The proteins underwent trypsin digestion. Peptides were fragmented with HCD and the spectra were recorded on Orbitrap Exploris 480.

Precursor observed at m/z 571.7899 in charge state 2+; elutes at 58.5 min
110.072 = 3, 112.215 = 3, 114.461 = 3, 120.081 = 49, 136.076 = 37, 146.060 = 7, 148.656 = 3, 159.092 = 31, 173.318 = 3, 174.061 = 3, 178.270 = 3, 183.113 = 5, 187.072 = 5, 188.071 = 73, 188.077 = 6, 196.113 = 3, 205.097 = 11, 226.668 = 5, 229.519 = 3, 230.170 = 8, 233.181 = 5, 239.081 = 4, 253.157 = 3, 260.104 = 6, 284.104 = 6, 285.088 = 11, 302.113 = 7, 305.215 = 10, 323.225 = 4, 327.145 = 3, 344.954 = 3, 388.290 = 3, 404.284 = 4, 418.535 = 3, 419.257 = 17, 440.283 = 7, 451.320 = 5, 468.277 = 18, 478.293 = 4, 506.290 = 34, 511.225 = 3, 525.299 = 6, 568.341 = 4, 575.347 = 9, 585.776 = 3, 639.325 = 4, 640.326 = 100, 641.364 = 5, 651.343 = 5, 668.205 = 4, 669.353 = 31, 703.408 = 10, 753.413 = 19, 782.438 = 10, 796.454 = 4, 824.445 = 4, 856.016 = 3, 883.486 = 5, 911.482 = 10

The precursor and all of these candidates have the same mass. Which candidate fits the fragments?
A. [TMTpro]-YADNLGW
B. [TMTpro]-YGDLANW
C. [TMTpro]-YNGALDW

Answer: B

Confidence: near certain, 98%
Interpreted peaks: 640.326 (b3); 136.076 (immonium Y); 159.092 (immonium W); 753.413 (b4); 468.277 (b1); 205.097 (y1); 305.215 (tag ion); 302.113 (y2-NH3); 440.283 (a1); 525.299 (b2); 796.454 (a5); 824.445 (b5)